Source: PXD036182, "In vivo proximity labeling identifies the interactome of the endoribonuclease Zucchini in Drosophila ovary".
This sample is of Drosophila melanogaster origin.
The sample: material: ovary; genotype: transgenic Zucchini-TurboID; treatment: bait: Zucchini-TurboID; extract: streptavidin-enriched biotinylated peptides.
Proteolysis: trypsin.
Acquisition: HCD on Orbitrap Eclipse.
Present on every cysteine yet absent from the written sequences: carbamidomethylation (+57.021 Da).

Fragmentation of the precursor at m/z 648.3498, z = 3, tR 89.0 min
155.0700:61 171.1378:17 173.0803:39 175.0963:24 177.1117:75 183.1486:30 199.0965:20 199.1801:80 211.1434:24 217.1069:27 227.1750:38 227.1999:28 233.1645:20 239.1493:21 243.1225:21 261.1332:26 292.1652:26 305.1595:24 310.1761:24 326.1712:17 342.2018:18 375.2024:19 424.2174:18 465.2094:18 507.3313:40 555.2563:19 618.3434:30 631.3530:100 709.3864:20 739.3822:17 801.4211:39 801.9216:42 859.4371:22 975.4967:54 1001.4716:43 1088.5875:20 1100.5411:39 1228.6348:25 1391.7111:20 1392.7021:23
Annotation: a2 at 199.1801; b2 at 227.1750; y2-H2O at 292.1652; y2 at 310.1761; int(LDP) at 326.1712; b3 at 342.2018; y3 at 424.2174; y4 at 555.2563; y6 at 739.3822; y13(2+) at 801.4211; y13(2+) isotope at 801.9216; y8 at 1001.4716; y9 at 1100.5411; y10 at 1228.6348; y11 at 1391.7111
Ranking:
- ILDPIYKVFDAIMNYK, probability 0.99
PTMs: none; Formula: C93H143N19O24S; Calculated mass: 1942.0274 Da; Backbone bonds with an ion: 10 of 15; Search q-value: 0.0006; Species: Drosophila melanogaster; Precursor neutral mass: 1942.028 Da